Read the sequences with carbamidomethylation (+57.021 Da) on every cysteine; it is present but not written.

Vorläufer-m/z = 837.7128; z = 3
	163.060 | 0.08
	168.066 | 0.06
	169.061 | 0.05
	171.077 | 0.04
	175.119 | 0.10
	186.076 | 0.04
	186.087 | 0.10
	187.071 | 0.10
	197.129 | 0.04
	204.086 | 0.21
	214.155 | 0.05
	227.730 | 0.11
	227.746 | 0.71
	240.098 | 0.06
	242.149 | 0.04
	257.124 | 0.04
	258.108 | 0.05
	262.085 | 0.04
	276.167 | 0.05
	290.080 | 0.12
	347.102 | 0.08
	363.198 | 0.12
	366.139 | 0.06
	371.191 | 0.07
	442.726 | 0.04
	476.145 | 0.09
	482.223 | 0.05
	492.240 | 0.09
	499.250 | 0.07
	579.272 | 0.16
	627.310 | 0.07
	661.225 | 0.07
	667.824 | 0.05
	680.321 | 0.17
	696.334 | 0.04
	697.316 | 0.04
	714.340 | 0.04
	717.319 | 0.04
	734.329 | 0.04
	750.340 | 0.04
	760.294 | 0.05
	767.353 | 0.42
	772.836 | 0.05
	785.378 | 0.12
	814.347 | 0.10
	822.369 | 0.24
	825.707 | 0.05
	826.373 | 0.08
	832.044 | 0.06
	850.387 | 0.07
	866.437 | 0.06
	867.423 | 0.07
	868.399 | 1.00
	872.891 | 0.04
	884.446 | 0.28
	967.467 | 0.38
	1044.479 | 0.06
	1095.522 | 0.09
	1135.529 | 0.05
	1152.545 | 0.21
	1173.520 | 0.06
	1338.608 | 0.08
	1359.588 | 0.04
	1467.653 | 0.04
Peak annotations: int EG-H2O = 169.06 | y1 = 175.12 | int GQ = 186.09 | int EG = 187.07 | a2 = 214.16 | int EQ-H2O = 240.10 | b2 = 242.15 | int QQ = 257.12 | int EQ = 258.11 | int CE-CO = 262.09 | y2 = 276.17 | int CE = 290.08 | int CEG = 347.10 | y3 = 363.20 | b3 = 371.19 | int CEGE = 476.15 | b4-NH3 = 482.22 | y4 = 492.24 | b4 = 499.25 | y5 = 579.27 | b5 = 627.31 | y6 = 680.32 | b6-H2O = 696.33 | b6-NH3 = 697.32 | b6 = 714.34 | y14²⁺ = 734.33 | y7 = 767.35 | b7 = 785.38 | y15²⁺ = 814.35 | p-NH3³⁺ = 832.04 | y8-H2O = 850.39 | b8-H2O = 866.44 | b8-NH3 = 867.42 | y8 = 868.40 | b8 = 884.45 | y9 = 967.47 | b9 = 1044.48 | y10 = 1095.52 | y11-NH3 = 1135.53 | y11 = 1152.55 | b10 = 1173.52 | y13 = 1338.61 | b12 = 1359.59 | y14 = 1467.65
Candidate: QLEQQSAVCEGEGQVTSTSESTR, confident
PTMs: only the fixed ones
Elemental formula: C98H163N31O44S
Mass error: -1.0 ppm
Matched intensity: 71%
Backbone bonds with an ion: 20 of 22
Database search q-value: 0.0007

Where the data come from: The protease here was trypsin. Peptides were fragmented with HCD.